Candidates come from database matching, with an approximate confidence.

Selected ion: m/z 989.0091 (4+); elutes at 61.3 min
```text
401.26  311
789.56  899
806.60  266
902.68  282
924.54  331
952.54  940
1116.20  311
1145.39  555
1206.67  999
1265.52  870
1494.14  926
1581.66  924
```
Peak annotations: 401.26: y3 +LLR; 789.56: y6 +IM[Oxidation]Q; 902.68: y7 +L; 952.54: b6; 1265.52: b9 +IAE; 924.54: a6
Matches:
- [iTRAQ8plex]-QAFDDAIAELDTLNEDSYK[iTRAQ8plex]DSTLIM[Oxidation]QLLR 60%

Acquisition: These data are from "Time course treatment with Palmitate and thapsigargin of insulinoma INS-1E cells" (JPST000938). The sample was prepared from Rattus rattus. Sample conditions: material: INS-1E insulinoma cells; strain: INS-1E. The enzyme used for digestion was trypsin. Fragmentation by CID; spectra measured on LTQ Orbitrap Velos. Expect fragment mass errors of up to 0.5 m/z.